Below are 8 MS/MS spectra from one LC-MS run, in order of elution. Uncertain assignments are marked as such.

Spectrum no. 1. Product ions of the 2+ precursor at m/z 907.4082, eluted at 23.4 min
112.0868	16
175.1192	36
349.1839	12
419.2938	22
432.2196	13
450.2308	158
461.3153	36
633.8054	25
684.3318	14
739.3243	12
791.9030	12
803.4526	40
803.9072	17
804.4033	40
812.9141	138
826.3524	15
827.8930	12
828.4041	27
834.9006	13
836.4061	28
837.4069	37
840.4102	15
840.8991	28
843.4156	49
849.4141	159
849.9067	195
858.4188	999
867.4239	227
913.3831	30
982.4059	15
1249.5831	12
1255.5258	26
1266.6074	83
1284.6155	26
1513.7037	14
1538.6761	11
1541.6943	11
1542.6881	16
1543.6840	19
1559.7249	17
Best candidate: [TMTpro]-RLC[Carbamidomethyl]S[Phospho]SSSSDTSSR
Match confidence: 0.98
Modifications: a TMTpro tag on the N-terminus, carbamidomethylation on C3 and phosphorylation on S4 | Calculated mass: 1812.7998 Da | Cleavages seen: 7 of 12 | Organism: Homo sapiens | Specificity: one end was not made by the enzyme | Residues the ladder does not order: L2-S4, S7-D9
Fragment assignments:
112.0868	16	imm(R-NH3)
175.1192	36	y1+
349.1839	12	y3+
419.2938	22	n/a
432.2196	13	y4-H2O+
450.2308	158	y4+
461.3153	36	b1+
633.8054	25	b9-H3PO4++
684.3318	14	b10-H3PO4++
739.3243	12	y7+
791.9030	12	n/a
803.4526	40	b4-H3PO4+
803.9072	17	n/a
804.4033	40	n/a
812.9141	138	n/a
826.3524	15	y8+
827.8930	12	n/a
828.4041	27	n/a
834.9006	13	n/a
836.4061	28	n/a
837.4069	37	n/a
840.4102	15	n/a
840.8991	28	n/a
843.4156	49	n/a
849.4141	159	n/a
849.9067	195	n/a
858.4188	999	parent-H3PO4++
867.4239	227	n/a
913.3831	30	y9+
982.4059	15	y10-H3PO4+
1249.5831	12	n/a
1255.5258	26	y12-H3PO4+
1266.6074	83	b9-H3PO4+
1284.6155	26	n/a
1513.7037	14	n/a
1538.6761	11	n/a
1541.6943	11	n/a
1542.6881	16	n/a
1543.6840	19	n/a
1559.7249	17	n/a

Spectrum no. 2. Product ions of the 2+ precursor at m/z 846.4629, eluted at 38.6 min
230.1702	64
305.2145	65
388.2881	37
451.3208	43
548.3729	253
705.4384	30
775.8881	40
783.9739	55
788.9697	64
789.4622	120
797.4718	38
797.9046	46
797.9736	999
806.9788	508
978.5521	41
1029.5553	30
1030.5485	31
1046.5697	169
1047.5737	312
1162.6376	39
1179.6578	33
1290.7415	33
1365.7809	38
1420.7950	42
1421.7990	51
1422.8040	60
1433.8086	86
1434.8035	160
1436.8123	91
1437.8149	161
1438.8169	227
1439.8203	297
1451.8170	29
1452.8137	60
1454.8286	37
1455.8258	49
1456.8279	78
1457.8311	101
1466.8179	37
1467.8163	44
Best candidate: [TMTpro]-PFRGSQS[Phospho]PK[TMTpro]
Match confidence: 0.45
Not ruled out: [TMTpro]-PFRGS[Phospho]QSPK[TMTpro] (0.10); anything else (0.45)
Localization is not certain.
Fragment assignments, taking the likeliest candidate:
230.1702	64	n/a
305.2145	65	tag ion
388.2881	37	n/a
451.3208	43	y1+
548.3729	253	y2+
705.4384	30	b3+
775.8881	40	n/a
783.9739	55	n/a
788.9697	64	n/a
789.4622	120	n/a
797.4718	38	parent-H3PO4++
797.9046	46	n/a
797.9736	999	n/a
806.9788	508	n/a
978.5521	41	n/a
1029.5553	30	n/a
1030.5485	31	n/a
1046.5697	169	b7-H3PO4+
1047.5737	312	n/a
1162.6376	39	n/a
1179.6578	33	n/a
1290.7415	33	n/a
1365.7809	38	n/a
1420.7950	42	n/a
1421.7990	51	n/a
1422.8040	60	n/a
1433.8086	86	n/a
1434.8035	160	n/a
1436.8123	91	n/a
1437.8149	161	n/a
1438.8169	227	n/a
1439.8203	297	n/a
1451.8170	29	n/a
1452.8137	60	n/a
1454.8286	37	n/a
1455.8258	49	n/a
1456.8279	78	n/a
1457.8311	101	n/a
1466.8179	37	n/a
1467.8163	44	n/a

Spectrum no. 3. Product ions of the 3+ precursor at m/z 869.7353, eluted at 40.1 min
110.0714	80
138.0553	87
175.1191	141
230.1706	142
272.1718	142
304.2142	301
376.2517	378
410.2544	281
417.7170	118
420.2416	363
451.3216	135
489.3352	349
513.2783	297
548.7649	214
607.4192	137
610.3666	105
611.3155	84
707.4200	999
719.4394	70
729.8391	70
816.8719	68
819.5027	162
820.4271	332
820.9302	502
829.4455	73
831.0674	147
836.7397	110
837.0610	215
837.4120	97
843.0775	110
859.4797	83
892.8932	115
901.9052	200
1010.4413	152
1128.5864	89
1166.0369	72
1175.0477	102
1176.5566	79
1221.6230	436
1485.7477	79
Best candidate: [TMTpro]-EREDFDSTSSSSST[Phospho]PPLQPR
Match confidence: 0.65
Not ruled out: [TMTpro]-EREDFDSTSSSSS[Phospho]TPPLQPR (0.20); anything else (0.15)
Localization is not certain.
Fragment assignments, taking the likeliest candidate:
110.0714	80	n/a
138.0553	87	n/a
175.1191	141	y1+
230.1706	142	n/a
272.1718	142	y2+
304.2142	301	n/a
376.2517	378	n/a
410.2544	281	n/a
417.7170	118	b4++
420.2416	363	n/a
451.3216	135	n/a
489.3352	349	n/a
513.2783	297	n/a
548.7649	214	b6++
607.4192	137	n/a
610.3666	105	y5+
611.3155	84	n/a
707.4200	999	y6+
719.4394	70	n/a
729.8391	70	b10++
816.8719	68	b12++
819.5027	162	n/a
820.4271	332	n/a
820.9302	502	n/a
829.4455	73	n/a
831.0674	147	n/a
836.7397	110	n/a
837.0610	215	n/a
837.4120	97	n/a
843.0775	110	n/a
859.4797	83	n/a
892.8932	115	n/a
901.9052	200	b14-H3PO4++
1010.4413	152	n/a
1128.5864	89	n/a
1166.0369	72	n/a
1175.0477	102	n/a
1176.5566	79	n/a
1221.6230	436	n/a
1485.7477	79	n/a

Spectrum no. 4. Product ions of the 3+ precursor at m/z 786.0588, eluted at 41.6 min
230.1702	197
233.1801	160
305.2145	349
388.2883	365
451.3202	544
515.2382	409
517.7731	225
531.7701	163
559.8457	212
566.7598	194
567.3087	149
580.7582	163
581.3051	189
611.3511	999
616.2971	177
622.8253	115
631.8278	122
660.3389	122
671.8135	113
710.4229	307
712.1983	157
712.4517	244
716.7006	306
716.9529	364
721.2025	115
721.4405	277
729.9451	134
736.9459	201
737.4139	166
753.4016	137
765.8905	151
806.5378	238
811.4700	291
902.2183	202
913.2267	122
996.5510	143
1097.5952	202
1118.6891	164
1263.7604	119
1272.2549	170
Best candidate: [TMTpro]-RES[Phospho]TGNMVTGQTVC[Carbamidomethyl]K[TMTpro]
Match confidence: 0.50
Not ruled out: [TMTpro]-REST[Phospho]GNMVTGQTVC[Carbamidomethyl]K[TMTpro] (0.45)
Localization is not certain.
Organism: Homo sapiens
Fragment assignments, taking the likeliest candidate:
230.1702	197	n/a
233.1801	160	n/a
305.2145	349	tag ion
388.2883	365	n/a
451.3202	544	y1+
515.2382	409	b6++
517.7731	225	n/a
531.7701	163	b7-H3PO4++
559.8457	212	n/a
566.7598	194	n/a
567.3087	149	n/a
580.7582	163	b7++
581.3051	189	b8-H3PO4++
611.3511	999	y2+
616.2971	177	n/a
622.8253	115	n/a
631.8278	122	b9-H3PO4++
660.3389	122	b10-H3PO4++
671.8135	113	b9-H2O++
710.4229	307	y3+
712.1983	157	n/a
712.4517	244	n/a
716.7006	306	n/a
716.9529	364	n/a
721.2025	115	n/a
721.4405	277	n/a
729.9451	134	n/a
736.9459	201	n/a
737.4139	166	n/a
753.4016	137	parent-H3PO4+++
765.8905	151	n/a
806.5378	238	n/a
811.4700	291	y4+
902.2183	202	n/a
913.2267	122	n/a
996.5510	143	y6+
1097.5952	202	y7+
1118.6891	164	n/a
1263.7604	119	n/a
1272.2549	170	n/a

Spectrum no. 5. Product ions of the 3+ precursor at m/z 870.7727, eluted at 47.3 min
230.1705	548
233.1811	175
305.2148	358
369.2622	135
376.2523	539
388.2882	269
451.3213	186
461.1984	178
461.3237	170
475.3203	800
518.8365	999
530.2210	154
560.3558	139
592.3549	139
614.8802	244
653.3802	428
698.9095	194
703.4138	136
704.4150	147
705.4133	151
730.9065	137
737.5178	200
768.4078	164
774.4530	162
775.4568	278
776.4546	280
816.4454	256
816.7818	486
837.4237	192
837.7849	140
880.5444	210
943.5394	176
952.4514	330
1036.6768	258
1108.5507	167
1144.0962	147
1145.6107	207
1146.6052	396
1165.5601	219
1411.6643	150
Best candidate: [TMTpro]-K[TMTpro]LADM[Oxidation]YGGVDS[Phospho]DK[TMTpro]DS with an M+1 precursor
Match confidence: 0.99
Modifications: a TMTpro tag on the N-terminus, a TMTpro tag on K1, oxidation on M5, phosphorylation on S11 and a TMTpro tag on K13 | Calculated mass: 2608.2913 Da | Cleavages seen: 7 of 14 | Organism: Homo sapiens | Residues the ladder does not order: L2-A3, Y6-G8, V9-S11, K13-S15
Fragment assignments:
230.1705	548	n/a
233.1811	175	n/a
305.2148	358	tag ion
369.2622	135	b1++
376.2523	539	n/a
388.2882	269	n/a
451.3213	186	n/a
461.1984	178	n/a
461.3237	170	b3++
475.3203	800	n/a
518.8365	999	b4++
530.2210	154	n/a
560.3558	139	n/a
592.3549	139	b5++
614.8802	244	n/a
653.3802	428	y3+
698.9095	194	n/a
703.4138	136	n/a
704.4150	147	n/a
705.4133	151	n/a
730.9065	137	b8++
737.5178	200	b1+
768.4078	164	y4+
774.4530	162	n/a
775.4568	278	n/a
776.4546	280	n/a
816.4454	256	n/a
816.7818	486	n/a
837.4237	192	y5-H3PO4+
837.7849	140	parent-H3PO4+++
880.5444	210	n/a
943.5394	176	n/a
952.4514	330	y6-H3PO4+
1036.6768	258	n/a
1108.5507	167	y8-H3PO4+
1144.0962	147	n/a
1145.6107	207	n/a
1146.6052	396	n/a
1165.5601	219	y9-H3PO4+
1411.6643	150	n/a

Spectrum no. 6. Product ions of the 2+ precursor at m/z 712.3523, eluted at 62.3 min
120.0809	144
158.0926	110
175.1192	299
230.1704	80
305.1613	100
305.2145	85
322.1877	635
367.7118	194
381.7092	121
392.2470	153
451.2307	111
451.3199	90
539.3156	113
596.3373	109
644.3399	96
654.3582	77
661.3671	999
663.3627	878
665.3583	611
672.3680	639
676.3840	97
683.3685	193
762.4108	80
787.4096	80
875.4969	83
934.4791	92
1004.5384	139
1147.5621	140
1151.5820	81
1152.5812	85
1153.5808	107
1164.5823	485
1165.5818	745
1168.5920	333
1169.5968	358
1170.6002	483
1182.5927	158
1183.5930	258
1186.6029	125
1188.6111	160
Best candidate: [TMTpro]-SFGS[Phospho]PLEFR
Match confidence: 0.99
Modifications: a TMTpro tag on the N-terminus and phosphorylation on S4 | Calculated mass: 1422.6869 Da | Cleavages seen: 7 of 8 | Organism: Homo sapiens | Specificity: one end was not made by the enzyme | Residues the ladder does not order: P5-L6
Fragment assignments:
120.0809	144	imm(F)
158.0926	110	y1-NH3+
175.1192	299	y1+
230.1704	80	n/a
305.1613	100	y2-NH3+
305.2145	85	tag ion
322.1877	635	y2+
367.7118	194	n/a
381.7092	121	n/a
392.2470	153	b1+
451.2307	111	y3+
451.3199	90	n/a
539.3156	113	b2+
596.3373	109	b3+
644.3399	96	y5-NH3+
654.3582	77	n/a
661.3671	999	y5+
663.3627	878	parent-H3PO4++
665.3583	611	b4-H3PO4+
672.3680	639	n/a
676.3840	97	n/a
683.3685	193	n/a
762.4108	80	b5-H3PO4+
787.4096	80	y7-H3PO4+
875.4969	83	b6-H3PO4+
934.4791	92	y8-H3PO4+
1004.5384	139	b7-H3PO4+
1147.5621	140	n/a
1151.5820	81	n/a
1152.5812	85	n/a
1153.5808	107	n/a
1164.5823	485	n/a
1165.5818	745	n/a
1168.5920	333	n/a
1169.5968	358	n/a
1170.6002	483	n/a
1182.5927	158	n/a
1183.5930	258	n/a
1186.6029	125	n/a
1188.6111	160	n/a

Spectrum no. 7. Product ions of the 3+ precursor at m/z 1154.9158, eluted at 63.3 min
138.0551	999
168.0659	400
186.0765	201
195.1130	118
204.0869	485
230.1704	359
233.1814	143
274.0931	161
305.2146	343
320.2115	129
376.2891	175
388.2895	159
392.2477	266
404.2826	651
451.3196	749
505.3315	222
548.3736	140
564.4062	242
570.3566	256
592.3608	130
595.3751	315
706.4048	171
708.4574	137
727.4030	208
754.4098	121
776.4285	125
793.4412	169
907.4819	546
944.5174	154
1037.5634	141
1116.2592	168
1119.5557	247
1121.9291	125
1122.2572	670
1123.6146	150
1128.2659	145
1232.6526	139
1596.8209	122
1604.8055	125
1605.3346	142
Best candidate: [TMTpro]-SLSNSNPDISGTPTS[Phospho]PDDEVRSIIGSK[TMTpro] with an M+1 precursor
Match confidence: 0.30
Not ruled out: [TMTpro]-SLSNSNPDISGTPTSPDDEVRS[Phospho]IIGSK[TMTpro] with an M+1 precursor (0.20); [TMTpro]-SLSNSNPDISGT[Phospho]PTSPDDEVRSIIGSK[TMTpro] with an M+1 precursor (0.20); [TMTpro]-SLSNSNPDIS[Phospho]GTPTSPDDEVRSIIGSK[TMTpro] with an M+1 precursor (0.10); anything else (0.20)
Localization is not certain.
Fragment assignments, taking the likeliest candidate:
138.0551	999	n/a
168.0659	400	n/a
186.0765	201	n/a
195.1130	118	n/a
204.0869	485	n/a
230.1704	359	n/a
233.1814	143	n/a
274.0931	161	n/a
305.2146	343	tag ion
320.2115	129	n/a
376.2891	175	n/a
388.2895	159	n/a
392.2477	266	b1+
404.2826	651	n/a
451.3196	749	y1+
505.3315	222	b2+
548.3736	140	n/a
564.4062	242	n/a
570.3566	256	n/a
592.3608	130	b3+
595.3751	315	y3+
706.4048	171	b4+
708.4574	137	y4+
727.4030	208	n/a
754.4098	121	n/a
776.4285	125	n/a
793.4412	169	b5+
907.4819	546	b6+
944.5174	154	n/a
1037.5634	141	n/a
1116.2592	168	n/a
1119.5557	247	b8+
1121.9291	125	parent-H3PO4+++
1122.2572	670	parent-H3PO4+++ isotope
1123.6146	150	n/a
1128.2659	145	n/a
1232.6526	139	b9+
1596.8209	122	n/a
1604.8055	125	n/a
1605.3346	142	n/a

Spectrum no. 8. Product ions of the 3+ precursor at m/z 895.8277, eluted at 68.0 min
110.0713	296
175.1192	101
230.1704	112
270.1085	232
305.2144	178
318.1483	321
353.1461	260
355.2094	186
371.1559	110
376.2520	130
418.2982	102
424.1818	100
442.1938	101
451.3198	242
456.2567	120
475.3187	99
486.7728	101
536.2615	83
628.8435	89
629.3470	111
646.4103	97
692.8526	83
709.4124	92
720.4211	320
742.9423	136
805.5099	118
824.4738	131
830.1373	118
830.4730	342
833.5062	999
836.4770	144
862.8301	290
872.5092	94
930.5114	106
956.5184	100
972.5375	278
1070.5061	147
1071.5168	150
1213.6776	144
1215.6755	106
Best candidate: [TMTpro]-AVTSGLPGDTALLLPPS[Phospho]PRPSPR with an M+2 precursor
Match confidence: 0.90
Modifications: a TMTpro tag on the N-terminus and phosphorylation on S17 | Calculated mass: 2682.4431 Da | Cleavages seen: 8 of 22 | Organism: Homo sapiens | Residues the ladder does not order: T3-G5, P7-L14, P15-S17, P18-R19, P20-P22
Fragment assignments:
110.0713	296	n/a
175.1192	101	y1+
230.1704	112	n/a
270.1085	232	internal-PGD
305.2144	178	tag ion
318.1483	321	n/a
353.1461	260	n/a
355.2094	186	y6++
371.1559	110	internal-PGDT
376.2520	130	b1+
418.2982	102	n/a
424.1818	100	n/a
442.1938	101	internal-PGDTA
451.3198	242	n/a
456.2567	120	y4+
475.3187	99	b2+
486.7728	101	y9-H3PO4++
536.2615	83	n/a
628.8435	89	n/a
629.3470	111	n/a
646.4103	97	n/a
692.8526	83	n/a
709.4124	92	y6+
720.4211	320	b5+
742.9423	136	n/a
805.5099	118	a6+
824.4738	131	n/a
830.1373	118	n/a
830.4730	342	n/a
833.5062	999	b6+
836.4770	144	n/a
862.8301	290	n/a
872.5092	94	n/a
930.5114	106	n/a
956.5184	100	n/a
972.5375	278	y9-H3PO4+
1070.5061	147	y9+
1071.5168	150	y9+ isotope
1213.6776	144	n/a
1215.6755	106	n/a

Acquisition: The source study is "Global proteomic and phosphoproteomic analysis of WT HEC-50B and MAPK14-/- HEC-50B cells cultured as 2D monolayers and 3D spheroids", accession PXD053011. The sample was prepared from Homo sapiens. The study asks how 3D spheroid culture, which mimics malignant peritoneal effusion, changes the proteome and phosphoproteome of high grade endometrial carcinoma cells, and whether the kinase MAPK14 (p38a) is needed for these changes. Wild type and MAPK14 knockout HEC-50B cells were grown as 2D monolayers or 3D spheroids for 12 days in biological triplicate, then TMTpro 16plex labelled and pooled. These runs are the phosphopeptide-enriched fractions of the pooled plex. The digesting enzyme was trypsin. Recorded with HCD fragmentation (instrument: Orbitrap Exploris 480).